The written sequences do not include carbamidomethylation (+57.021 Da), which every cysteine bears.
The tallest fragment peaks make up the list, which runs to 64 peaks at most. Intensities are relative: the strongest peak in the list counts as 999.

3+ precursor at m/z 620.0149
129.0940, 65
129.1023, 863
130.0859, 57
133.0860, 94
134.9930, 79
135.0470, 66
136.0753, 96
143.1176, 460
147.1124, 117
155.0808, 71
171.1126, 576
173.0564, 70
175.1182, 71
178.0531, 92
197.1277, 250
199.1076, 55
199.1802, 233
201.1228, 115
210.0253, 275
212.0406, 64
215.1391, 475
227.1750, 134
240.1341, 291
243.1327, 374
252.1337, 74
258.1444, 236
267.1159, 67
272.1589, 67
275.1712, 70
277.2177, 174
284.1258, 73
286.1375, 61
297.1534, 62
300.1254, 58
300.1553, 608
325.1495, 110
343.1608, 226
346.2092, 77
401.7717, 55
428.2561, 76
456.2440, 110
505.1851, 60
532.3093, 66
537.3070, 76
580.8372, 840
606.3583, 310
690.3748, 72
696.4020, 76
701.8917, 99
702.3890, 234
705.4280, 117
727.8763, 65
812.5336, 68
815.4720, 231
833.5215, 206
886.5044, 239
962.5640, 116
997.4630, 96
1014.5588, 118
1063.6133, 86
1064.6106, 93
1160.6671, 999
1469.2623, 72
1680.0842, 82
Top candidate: GDLGIEIPTEKVFLAQK, 80%; else GDLGIEIPTEKVFIAQK, 15%
These differ only by I and L, which have the same mass.
Neutral mass: 1857.023 Da
Fragment ions, taking the likeliest candidate: 129.10 [y1-H2O] | 130.09 [y1-NH3] | 147.11 [y1] | 173.06 [b2] | 258.14 [a3] | 275.17 [y2] | 286.14 [b3] | 300.16 [int GIE] | 325.15 [b4-H2O] | 343.16 [b4] | 346.21 [y3] | 456.24 [b5] | 532.31 [y9++] | 580.84 [y10++] | 606.36 [y5] | 701.89 [y12++] | 705.43 [y6] | 833.52 [y7] | 962.56 [y8] | 1063.61 [y9] | 1064.61 [y9 isotope] | 1160.67 [y10]

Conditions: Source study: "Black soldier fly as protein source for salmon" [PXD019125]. Taxonomy: Salmo salar. Conditions of this sample: material: skin mucus; time: 7 weeks of feeding. The protease used was trypsin. How were the spectra acquired? On Q Exactive, using HCD.